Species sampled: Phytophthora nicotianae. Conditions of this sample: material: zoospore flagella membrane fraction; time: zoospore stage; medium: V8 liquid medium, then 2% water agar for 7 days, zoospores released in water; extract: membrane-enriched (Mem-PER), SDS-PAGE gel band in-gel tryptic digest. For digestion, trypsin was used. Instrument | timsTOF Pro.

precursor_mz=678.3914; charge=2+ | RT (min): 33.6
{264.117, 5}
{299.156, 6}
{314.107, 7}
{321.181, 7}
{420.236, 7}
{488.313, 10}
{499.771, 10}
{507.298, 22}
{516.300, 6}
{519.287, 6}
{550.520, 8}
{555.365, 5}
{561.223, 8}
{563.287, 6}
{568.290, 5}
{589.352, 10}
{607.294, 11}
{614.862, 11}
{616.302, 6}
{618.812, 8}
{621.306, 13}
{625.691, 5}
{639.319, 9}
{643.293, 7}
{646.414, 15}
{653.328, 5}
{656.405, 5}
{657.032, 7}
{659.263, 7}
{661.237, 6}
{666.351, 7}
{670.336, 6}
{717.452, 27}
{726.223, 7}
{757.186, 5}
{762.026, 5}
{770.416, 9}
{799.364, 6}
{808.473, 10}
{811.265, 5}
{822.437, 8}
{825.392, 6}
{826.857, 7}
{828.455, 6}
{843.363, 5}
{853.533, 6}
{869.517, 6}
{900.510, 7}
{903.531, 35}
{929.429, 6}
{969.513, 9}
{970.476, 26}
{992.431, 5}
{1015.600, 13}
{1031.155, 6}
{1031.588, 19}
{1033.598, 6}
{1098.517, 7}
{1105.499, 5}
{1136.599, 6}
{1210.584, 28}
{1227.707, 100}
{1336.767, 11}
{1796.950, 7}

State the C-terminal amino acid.
Lysine, i.e. K.

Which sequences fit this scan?
GAPVQWALLVSSK (99%)

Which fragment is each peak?
mz,ion
321.181,y3
507.298,y9-H2O 2+
516.300,y9 2+
621.306,b6-H2O
639.319,b6
646.414,y6
717.452,y7
903.531,y8
1031.588,y9
1227.707,y11

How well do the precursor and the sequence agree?
The error is +5.4 ppm relative to the theoretical m/z of 678.3877.

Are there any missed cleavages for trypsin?
Count: 0.